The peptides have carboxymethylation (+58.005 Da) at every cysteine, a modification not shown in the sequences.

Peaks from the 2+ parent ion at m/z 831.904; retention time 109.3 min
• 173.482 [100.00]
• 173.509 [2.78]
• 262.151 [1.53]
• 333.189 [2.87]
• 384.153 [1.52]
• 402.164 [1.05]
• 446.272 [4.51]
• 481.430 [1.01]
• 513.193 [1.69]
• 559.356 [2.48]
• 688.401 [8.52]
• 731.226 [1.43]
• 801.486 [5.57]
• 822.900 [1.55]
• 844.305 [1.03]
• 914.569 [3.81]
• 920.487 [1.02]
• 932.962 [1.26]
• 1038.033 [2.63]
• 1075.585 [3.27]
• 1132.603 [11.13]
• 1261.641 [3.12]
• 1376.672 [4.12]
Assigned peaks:
y2	262.151
y3	333.189
y4	446.272
y5	559.356
y6	688.401
y7	801.486
y8	914.569
y9	1075.585
y10	1132.603
y11	1261.641
y12	1376.672
b5	402.164
b5-H2O	384.153
b6-H2O	513.193
b8-H2O	731.226
b9-H2O	844.305
prec-H2O^2	822.900
Top hit: GAGTDEGCLIEILASR (secure)
Modified residues: only the fixed ones
Share of listed intensity explained: 35%
Cleavages seen: 11 of 15
Precursor neutral mass: 1661.793 Da
Order not fixed by the main ion series: G1-T4, S15-R16

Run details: Sample: Sus scrofa. Sample conditions: material: vocal fold; treatment: native (not decellularized). Protease: trypsin. The mass spectrometer was Orbitrap Fusion.